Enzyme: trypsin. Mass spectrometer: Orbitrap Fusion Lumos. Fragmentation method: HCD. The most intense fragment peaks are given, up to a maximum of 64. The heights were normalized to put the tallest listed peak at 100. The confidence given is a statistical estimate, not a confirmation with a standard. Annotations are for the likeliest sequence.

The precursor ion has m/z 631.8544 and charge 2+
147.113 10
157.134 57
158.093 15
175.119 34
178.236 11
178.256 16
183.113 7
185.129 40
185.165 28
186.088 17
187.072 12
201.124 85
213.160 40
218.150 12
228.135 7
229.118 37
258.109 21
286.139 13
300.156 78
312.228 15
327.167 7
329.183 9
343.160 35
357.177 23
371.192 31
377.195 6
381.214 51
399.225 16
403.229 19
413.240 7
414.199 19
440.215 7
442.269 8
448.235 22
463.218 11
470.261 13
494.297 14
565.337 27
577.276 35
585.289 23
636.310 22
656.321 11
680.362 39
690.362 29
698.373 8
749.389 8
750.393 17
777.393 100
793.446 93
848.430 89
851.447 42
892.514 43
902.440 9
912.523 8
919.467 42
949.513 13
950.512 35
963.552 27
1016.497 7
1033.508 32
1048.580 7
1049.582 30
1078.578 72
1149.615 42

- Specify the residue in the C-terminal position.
  The residue is lysine (K).

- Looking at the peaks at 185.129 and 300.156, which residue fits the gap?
  Gap: 115.027 | Match: aspartate (D) | Residue mass: 115.027

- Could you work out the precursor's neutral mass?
  With 1.00728 as the proton mass, (m/z − 1.00728) × 2 = 1261.694 Da.

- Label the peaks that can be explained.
  y1 (147.113) | y2 (218.150) | y3 (381.214) | y4 (494.297) | y5 (565.337) | y6 (680.362) | y7 (793.446) | y8 (892.514) | y9 (963.552) | y10 (1078.578) | y11 (1149.615) | b2 (185.129) | b3 (300.156) | b4 (371.192) | b5 (470.261) | b7 (698.373) | y2-NH3 (201.124) | a2 (157.134) | a5 (442.269) | int(VL-CO) (185.165) | int(AD) (187.072) | int(VL) (213.160) | int(ADA) (258.109) | int(DAV) (286.139) | int(ADAV) (357.177) | int(DAVL) (399.225) | int(LDAI) (413.240) | int(DAIY) (463.218)

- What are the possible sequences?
  1. IADAVLDAIYAK | 99%
Probable co-eluting peptide: DLNAASIEAAMR (2+, m/z 631.32): y1 (175.119) | b2 (229.118) | b3 (343.160) | y3 (377.195) | b4 (414.199) | y4 (448.235) | y5 (577.276) | y6 (690.362) | y7 (777.393) | y8 (848.430) | y9 (919.467) | y10 (1033.508)